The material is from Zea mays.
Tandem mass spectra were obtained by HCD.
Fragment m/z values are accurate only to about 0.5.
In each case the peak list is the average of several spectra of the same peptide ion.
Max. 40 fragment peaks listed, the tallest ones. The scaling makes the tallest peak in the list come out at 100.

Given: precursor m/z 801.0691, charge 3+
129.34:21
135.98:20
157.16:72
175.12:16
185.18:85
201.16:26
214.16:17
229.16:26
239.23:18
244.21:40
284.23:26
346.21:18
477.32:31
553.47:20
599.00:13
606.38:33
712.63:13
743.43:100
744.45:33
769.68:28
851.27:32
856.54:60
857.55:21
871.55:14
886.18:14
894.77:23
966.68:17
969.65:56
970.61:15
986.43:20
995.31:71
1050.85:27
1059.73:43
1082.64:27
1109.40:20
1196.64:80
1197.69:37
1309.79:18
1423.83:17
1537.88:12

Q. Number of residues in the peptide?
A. The peptide is 22 residues long.

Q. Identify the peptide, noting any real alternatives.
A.
1. ALVEGGSSYNNINLLIHEMGNR | confident

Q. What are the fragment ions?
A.
- 157.16: y1-H2O or a2
- 175.12: y1
- 185.18: b2
- 239.23: y4^2+
- 284.23: b3
- 346.21: y3
- 477.32: y4
- 599.00: y10^2+
- 606.38: y5
- 712.63: y12^2+
- 743.43: y6
- 744.45: y6 M+1
- 769.68: y13^2+
- 851.27: y14^2+
- 856.54: y7
- 857.55: y7 M+1
- 894.77: y15^2+
- 966.68: y17^2+
- 969.65: y8
- 970.61: y8 M+1
- 995.31: y18^2+
- 1059.73: y19^2+
- 1082.64: y9
- 1109.40: y20^2+
- 1196.64: y10
- 1197.69: y10 M+1
- 1309.79: y11
- 1423.83: y12
- 1537.88: y13

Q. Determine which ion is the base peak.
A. The peak at m/z 743.43 is the ion y6, which here means the last 6 residues (HEMGNR), charge 1+.

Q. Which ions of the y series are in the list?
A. y1, y3, y4, y5, y6, y7, y8, y9, y10, y11, y12, y13, y14, y15, y17, y18, y19 and y20.

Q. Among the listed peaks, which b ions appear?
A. b2 and b3.

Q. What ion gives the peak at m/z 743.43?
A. Peak m/z 743.43 -> y6: the last 6 residues (HEMGNR), charge 1+.